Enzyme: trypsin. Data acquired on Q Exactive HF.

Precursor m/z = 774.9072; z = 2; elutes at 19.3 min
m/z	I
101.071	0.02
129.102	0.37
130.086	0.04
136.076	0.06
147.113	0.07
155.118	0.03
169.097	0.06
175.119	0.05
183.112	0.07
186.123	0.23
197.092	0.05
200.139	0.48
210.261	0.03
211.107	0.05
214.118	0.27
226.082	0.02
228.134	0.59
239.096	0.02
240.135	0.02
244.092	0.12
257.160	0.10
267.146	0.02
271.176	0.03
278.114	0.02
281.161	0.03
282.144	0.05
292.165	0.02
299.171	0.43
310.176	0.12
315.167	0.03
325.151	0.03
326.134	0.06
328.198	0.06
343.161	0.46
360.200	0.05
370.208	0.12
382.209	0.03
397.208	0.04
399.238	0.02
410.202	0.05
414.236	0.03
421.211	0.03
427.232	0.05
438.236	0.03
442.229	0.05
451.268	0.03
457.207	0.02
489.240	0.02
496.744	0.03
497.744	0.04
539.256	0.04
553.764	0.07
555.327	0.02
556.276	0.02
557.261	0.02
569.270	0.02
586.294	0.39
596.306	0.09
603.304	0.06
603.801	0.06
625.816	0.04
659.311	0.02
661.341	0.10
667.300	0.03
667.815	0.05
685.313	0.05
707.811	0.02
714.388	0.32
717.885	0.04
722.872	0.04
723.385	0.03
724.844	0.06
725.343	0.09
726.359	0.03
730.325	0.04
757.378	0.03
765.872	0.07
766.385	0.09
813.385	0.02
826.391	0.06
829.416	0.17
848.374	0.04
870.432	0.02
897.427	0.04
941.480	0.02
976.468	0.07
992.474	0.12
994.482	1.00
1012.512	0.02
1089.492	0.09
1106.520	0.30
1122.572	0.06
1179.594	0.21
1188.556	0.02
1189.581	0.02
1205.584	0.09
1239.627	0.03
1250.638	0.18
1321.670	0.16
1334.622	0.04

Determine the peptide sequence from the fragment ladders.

The precursor sits at m/z 774.9072 with charge 2+, so the neutral mass is 1547.800 Da.

With water plus a proton (19.018) as the starting point, the y ladder from the C-terminus reads:
y1 147.113: +128.095 = K
y2 310.176: +163.063 = Y
y3 438.236: +128.060 = Q
y5 596.306: +158.070 = a gap, perhaps A + S, or G + T
y6 725.343: +129.037 = E
y7 826.391: +101.048 = T
y8 897.427: +71.036 = A
y9 994.482: +97.055 = P
y10 1122.572: +128.090 = K
y11 1179.594: +57.022 = G
y12 1250.638: +71.044 = A
y13 1321.670: +71.032 = A
How far from the last y ion to MH+? 227.14 = a gap, perhaps A + R, or L/I + N, or Q + V

Start at 1.007 (a proton) and follow the b series from the N-terminus:
b2 228.134: +227.127 = a gap, perhaps A + R, or L/I + N, or Q + V
b3 299.171: +71.037 = A
b4 370.208: +71.037 = A
b5 427.232: +57.024 = G
b6 555.327: +128.095 = K
b ion 1239.627: +684.300 = residues not identified by this step
(MH+ - H2O) less the final b ion: 291.17 = a gap, perhaps K + Y

So far the sequence reads [227.127 Da]AAGKPATE[158.070 Da]QYK, with masses in place of the unread parts.

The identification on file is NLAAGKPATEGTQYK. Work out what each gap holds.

- NL: calculated 227.127, observed 227.127
- GT: calculated 158.069, observed 158.070
Whole peptide: calculated 1547.794 Da, measured 1547.800.

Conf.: 99%
Annotation: imm Q (101.07); y1-H2O (129.10); y1-NH3 (130.09); imm Y (136.08); y1 (147.11); int PA (169.10); int GK (186.12); a2 (200.14); b2-NH3 (211.11); b2 (228.13); int AGK (257.16); a3 (271.18); b3-H2O (281.16); b3-NH3 (282.14); y2-H2O (292.17); b3 (299.17); y2 (310.18); int AAGK (328.20); b4 (370.21); b5-NH3 (410.20); y3-NH3 (421.21); b5 (427.23); y3 (438.24); y9-NH3++ (489.24); y9++ (497.74); b6 (555.33); y5 (596.31); y12++ (625.82); y13++ (661.34); y14++ (717.89); y6 (725.34); p-NH3++ (766.39); y7 (826.39); y8 (897.43); y9-H2O (976.47); y9 (994.48); y10 (1122.57); y11 (1179.59); b13 (1239.63); y12 (1250.64); y13 (1321.67)